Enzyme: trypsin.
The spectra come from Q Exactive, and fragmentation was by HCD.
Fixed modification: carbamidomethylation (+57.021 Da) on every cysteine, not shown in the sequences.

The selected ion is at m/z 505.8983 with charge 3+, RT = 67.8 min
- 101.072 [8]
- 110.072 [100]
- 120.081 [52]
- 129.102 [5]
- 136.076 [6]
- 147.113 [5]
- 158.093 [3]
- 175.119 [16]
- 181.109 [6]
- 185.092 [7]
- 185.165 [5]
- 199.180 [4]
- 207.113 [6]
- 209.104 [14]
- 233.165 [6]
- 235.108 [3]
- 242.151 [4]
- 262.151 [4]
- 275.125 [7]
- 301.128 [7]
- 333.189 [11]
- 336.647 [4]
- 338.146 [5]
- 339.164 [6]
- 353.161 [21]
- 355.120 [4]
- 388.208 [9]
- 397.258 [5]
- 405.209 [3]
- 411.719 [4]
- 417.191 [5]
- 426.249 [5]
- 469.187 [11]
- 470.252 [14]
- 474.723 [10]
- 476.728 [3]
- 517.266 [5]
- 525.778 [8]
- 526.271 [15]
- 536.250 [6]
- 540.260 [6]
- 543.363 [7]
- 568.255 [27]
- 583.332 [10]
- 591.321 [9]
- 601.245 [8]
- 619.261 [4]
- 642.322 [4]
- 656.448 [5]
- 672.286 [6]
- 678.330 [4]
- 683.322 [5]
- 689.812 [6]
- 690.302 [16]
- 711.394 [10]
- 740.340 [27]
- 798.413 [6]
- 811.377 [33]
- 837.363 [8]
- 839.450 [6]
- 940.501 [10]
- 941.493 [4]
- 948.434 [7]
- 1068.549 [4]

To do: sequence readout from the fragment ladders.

Precursor m/z = 505.8983, charge = 3+, neutral mass = 1514.673 Da.

Starting from water plus a proton (19.018), the y series reads from the C-terminus:
y1 175.119: +156.101 = R
y3 405.209: +230.090 = a mass that would fit E + T, or M + V
y4 536.250: +131.041 = M
y5 683.322: +147.072 = F
y6 740.340: +57.018 = G
y7 811.377: +71.037 = A
y8 948.434: +137.057 = H
Going from the last y ion to the whole peptide (MH+): 567.25 = a gap, not read here

From a start of one proton (1.007), the b ions read from the N-terminal end:
b2 209.104: +208.097 = a mass that would fit A + H
b3 338.146: +129.042 = E
b4 469.187: +131.041 = M
b5 568.255: +99.068 = V

Sequence with mass gaps: [208.097]EMVHAGFM[230.090]R.

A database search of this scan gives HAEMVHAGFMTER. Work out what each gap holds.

208.097 = HA (calculated 208.096)
230.090 = TE (calculated 230.090)
Whole peptide: calculated 1514.676 Da, measured 1514.673.

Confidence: secure, 99%
Peak identities: Imm-H at 110.07, Imm-F at 120.08, y(7) at 811.38, b(5) at 568.26, y(6) at 740.34, b(6)^2 at 353.16, y(1) at 175.12, b(2) at 209.10, b(4) at 469.19, y(8)^2 at 474.72, y(8) at 948.43, a(5) at 540.26, y(4) at 536.25, a(2) at 181.11, y(12)^2 at 689.81, b(8)^2 at 417.19, y(5) at 683.32, b(3) at 338.15, y(1)-17 at 158.09, y(3) at 405.21